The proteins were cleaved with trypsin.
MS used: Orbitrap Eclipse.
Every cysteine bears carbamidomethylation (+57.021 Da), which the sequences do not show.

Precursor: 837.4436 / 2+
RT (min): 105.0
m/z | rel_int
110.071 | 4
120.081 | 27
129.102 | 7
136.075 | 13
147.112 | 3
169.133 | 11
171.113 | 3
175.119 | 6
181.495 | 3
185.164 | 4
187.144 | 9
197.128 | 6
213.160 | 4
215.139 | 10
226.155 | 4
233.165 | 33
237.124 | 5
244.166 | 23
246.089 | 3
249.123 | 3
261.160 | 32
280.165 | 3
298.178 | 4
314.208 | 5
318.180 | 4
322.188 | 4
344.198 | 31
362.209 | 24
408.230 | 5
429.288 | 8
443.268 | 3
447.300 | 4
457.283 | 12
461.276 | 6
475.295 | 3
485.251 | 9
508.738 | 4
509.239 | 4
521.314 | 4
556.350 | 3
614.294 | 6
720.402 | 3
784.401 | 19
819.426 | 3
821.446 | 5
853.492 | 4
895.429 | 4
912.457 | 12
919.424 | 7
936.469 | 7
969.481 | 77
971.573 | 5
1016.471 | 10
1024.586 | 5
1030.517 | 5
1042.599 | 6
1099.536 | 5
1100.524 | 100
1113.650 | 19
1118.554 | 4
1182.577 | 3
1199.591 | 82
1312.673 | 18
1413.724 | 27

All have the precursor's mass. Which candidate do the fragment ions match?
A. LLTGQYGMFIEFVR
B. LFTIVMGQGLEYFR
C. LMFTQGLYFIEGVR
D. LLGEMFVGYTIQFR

B: LFTIVMGQGLEYFR. The b and y ion matches total 1 for A, 14 for B, 2 for C and 2 for D.

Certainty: confident
Peak assignments: 120.081 [F immonium], 136.075 [Y immonium], 171.113 [internal GL], 175.119 [y1], 185.164 [internal IV-CO], 187.144 [internal TI-CO], 197.128 [internal TI-H2O], 213.160 [internal IV], 215.139 [internal TI], 233.165 [a2], 249.123 [internal FT], 261.160 [b2], 314.208 [internal TIV], 322.188 [y2], 344.198 [b3-H2O], 362.209 [b3], 447.300 [a4], 457.283 [b4-H2O], 461.276 [internal FTIV], 475.295 [b4], 485.251 [y3], 556.350 [b5-H2O], 614.294 [y4], 784.401 [y6], 895.429 [y7-NH3], 912.457 [y7], 969.481 [y8], 1100.524 [y9], 1199.591 [y10], 1312.673 [y11], 1413.724 [y12]
Probably mixed in: FLFLIVHTAAPVTYDTTEFVPK, charge 3, m/z 837.12; its peaks: 147.112 [y1], 244.166 [y2], 408.230 [b3], 521.314 [b4], 821.446 [y7], 936.469 [y8], 971.573 [b8], 1099.536 [y9], 1113.650 [b10]